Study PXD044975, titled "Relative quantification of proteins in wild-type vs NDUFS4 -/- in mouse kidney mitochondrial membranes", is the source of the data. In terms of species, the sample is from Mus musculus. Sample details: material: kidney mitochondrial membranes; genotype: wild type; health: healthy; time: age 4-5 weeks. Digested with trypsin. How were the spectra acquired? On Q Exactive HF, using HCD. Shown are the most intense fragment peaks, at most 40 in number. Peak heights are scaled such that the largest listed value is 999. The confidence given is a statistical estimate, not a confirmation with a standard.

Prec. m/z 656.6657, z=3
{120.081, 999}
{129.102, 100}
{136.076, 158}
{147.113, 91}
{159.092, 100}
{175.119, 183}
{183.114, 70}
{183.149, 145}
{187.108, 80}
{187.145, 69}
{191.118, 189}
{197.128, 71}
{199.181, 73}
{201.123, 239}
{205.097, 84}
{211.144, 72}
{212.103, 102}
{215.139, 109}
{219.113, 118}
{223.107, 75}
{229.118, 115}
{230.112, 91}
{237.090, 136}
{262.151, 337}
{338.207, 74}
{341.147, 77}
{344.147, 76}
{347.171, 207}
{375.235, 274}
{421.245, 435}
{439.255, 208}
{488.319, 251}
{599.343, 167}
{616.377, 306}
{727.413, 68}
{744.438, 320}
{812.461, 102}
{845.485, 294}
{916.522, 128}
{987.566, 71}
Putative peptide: FAQFGSDLDAATQQLLSR
Assignment confidence: high
PTMs: none; Molecular formula: C86H134N24O29; Theoretical neutral mass: 1966.9749 Da; Error: +0.2 ppm; Matched intensity: 66%; Bonds covered: 11 of 17; Organism: Mus musculus; Observed mass: 1966.975 Da; Specificity: one end was not made by the enzyme
Peak assignments:
{120.081, 999} "imm(F)"
{129.102, 100} "n/a"
{136.076, 158} "n/a"
{147.113, 91} "n/a"
{159.092, 100} "n/a"
{175.119, 183} "y1"
{183.114, 70} "internal LS-H2O"
{183.149, 145} "n/a"
{187.108, 80} "n/a"
{187.145, 69} "n/a"
{191.118, 189} "a2"
{197.128, 71} "n/a"
{199.181, 73} "n/a"
{201.123, 239} "internal LS"
{205.097, 84} "internal FG"
{211.144, 72} "n/a"
{212.103, 102} "internal TQ-H2O"
{215.139, 109} "n/a"
{219.113, 118} "b2"
{223.107, 75} "n/a"
{229.118, 115} "internal DL"
{230.112, 91} "internal TQ"
{237.090, 136} "n/a"
{262.151, 337} "y2"
{338.207, 74} "n/a"
{341.147, 77} "n/a"
{344.147, 76} "internal DLD"
{347.171, 207} "b3"
{375.235, 274} "y3"
{421.245, 435} "n/a"
{439.255, 208} "n/a"
{488.319, 251} "y4"
{599.343, 167} "n/a"
{616.377, 306} "y5"
{727.413, 68} "y6-NH3"
{744.438, 320} "y6"
{812.461, 102} "n/a"
{845.485, 294} "y7"
{916.522, 128} "y8"
{987.566, 71} "y9"